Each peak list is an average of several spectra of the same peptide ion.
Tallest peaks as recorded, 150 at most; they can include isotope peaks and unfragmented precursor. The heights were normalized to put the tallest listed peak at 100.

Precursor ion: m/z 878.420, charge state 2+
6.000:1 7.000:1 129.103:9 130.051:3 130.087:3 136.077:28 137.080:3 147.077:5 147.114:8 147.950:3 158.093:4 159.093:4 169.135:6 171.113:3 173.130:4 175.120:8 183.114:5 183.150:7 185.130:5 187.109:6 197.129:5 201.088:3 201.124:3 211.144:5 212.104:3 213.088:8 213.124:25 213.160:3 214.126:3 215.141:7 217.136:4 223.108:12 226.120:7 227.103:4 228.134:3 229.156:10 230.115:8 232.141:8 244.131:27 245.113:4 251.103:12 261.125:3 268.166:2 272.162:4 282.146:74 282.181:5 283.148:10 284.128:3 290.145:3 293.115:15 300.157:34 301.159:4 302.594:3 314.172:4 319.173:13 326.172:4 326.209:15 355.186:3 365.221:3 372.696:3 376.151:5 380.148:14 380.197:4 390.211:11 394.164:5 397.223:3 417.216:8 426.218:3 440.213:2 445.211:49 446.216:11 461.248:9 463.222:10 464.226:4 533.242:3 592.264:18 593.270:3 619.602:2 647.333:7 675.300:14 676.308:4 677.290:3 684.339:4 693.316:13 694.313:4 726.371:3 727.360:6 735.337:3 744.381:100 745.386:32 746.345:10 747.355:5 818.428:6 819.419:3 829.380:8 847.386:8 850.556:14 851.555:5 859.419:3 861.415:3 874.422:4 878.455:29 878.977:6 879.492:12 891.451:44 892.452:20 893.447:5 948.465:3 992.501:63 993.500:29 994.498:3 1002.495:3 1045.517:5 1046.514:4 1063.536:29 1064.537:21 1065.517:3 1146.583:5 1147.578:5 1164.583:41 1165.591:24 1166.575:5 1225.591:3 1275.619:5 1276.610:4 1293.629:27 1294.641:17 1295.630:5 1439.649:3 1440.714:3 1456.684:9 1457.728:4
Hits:
1. (+42.01)-GISYETATFPWAASGR	99%
Modified residues: acetylation on the N-terminus | Intensity explained: 76% | Organism: Escherichia coli | Residues the ladder does not order: G1-I2
Annotation:
175.120: y1
232.141: y2
319.173: y3
390.211: y4
461.248: y5
647.333: y6
744.381: y7
891.451: y8
992.501: y9
1063.536: y10
1164.583: y11
1293.629: y12
1456.684: y13
213.124: b2
300.157: b3
463.222: b4
592.264: b5
693.316: b6
158.093: y1-NH3
214.126: y2-H2O
301.159: y3-H2O
726.371: y7-H2O
727.360: y7-NH3
874.422: y8-NH3
1045.517: y10-H2O
1146.583: y11-H2O
1275.619: y12-H2O
282.146: b3-H2O
445.211: b4-H2O
675.300: b6-H2O
746.345: b7-H2O
847.386: b8-H2O
185.130: a2
272.162: a3
173.130: int. IS-CO
183.114: int. IS-H2O
201.124: int. IS
212.104: int. AAS-H2O
223.108: int. SY-CO
230.115: int. AAS
251.103: int. SY
293.115: int. YE
376.151: int. YET-H2O
380.148: int. SYE
394.164: int. YET
417.216: int. ATFP
426.218: int. PWAA
136.077: Y immonium
159.093: W immonium
137.080: Y immonium+i
283.148: b3-H2O+i
446.216: b4-H2O+i
464.226: b4+i
593.270: b5+i
676.308: b6-H2O+i
694.313: b6+i
745.386: y7+i
747.355: b7-H2O+i
892.452: y8+i
893.447: y8+2i
993.500: y9+i
994.498: y9+2i
1046.514: y10-H2O+i
1064.537: y10+i
1147.578: y11-H2O+i
1165.591: y11+i
1166.575: y11+2i
1276.610: y12-H2O+i
1294.641: y12+i
1295.630: y12+2i

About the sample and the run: Organism of origin: Escherichia coli. Fragmentation used: HCD.